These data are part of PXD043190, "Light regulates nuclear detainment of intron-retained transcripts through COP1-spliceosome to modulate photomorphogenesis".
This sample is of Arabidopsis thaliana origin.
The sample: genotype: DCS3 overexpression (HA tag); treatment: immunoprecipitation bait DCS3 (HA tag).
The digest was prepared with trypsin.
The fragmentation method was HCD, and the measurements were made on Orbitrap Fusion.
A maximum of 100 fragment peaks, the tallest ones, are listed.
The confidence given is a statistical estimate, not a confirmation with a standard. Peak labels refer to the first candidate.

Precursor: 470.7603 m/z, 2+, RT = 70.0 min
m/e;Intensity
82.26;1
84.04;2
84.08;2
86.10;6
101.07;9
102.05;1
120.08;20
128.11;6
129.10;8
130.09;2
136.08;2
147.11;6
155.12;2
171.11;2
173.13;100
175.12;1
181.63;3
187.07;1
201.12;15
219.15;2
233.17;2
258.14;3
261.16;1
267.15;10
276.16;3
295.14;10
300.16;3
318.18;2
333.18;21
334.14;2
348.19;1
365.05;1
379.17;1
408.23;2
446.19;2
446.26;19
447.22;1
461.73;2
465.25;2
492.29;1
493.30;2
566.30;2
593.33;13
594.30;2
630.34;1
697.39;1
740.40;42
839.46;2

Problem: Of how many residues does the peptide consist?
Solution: 8 amino acid residues.

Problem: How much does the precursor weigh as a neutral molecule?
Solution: Neutral mass: 939.506 Da; formula: (m/z − 1.00728) × 2.

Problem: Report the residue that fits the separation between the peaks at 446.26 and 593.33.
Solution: The peaks are 147.07 apart, matching phenylalanine (F) with residue mass 147.07.

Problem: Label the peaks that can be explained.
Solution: 147.11: y1, 276.16: y2, 333.18: y3, 446.26: y4, 593.33: y5, 740.40: y6, 201.12: b2, 348.19: b3, 129.10: y1-H2O, 130.09: y1-NH3, 258.14: y2-H2O, 173.13: a2, 171.11: int LG, 187.07: int GE, 233.17: int FL-CO, 261.16: int FL, 267.15: int FF-CO, 295.14: int FF, 300.16: int LGE, 318.18: int FLG, 447.22: int FLGE, 465.25: int FFLG, 84.04: imm. E-H2O, 84.08: imm. K-NH3, 86.10: imm. L/I, 102.05: imm. E, 120.08: imm. F

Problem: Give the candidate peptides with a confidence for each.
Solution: TVFFLGEK
Certainty: very strong, 99%
Lower-ranked matches: -

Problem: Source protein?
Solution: Sucrose-phosphate synthase 4 (SPS4, F4JLK2), residues 972 to 979 (not unique: other genes encoding it, 4).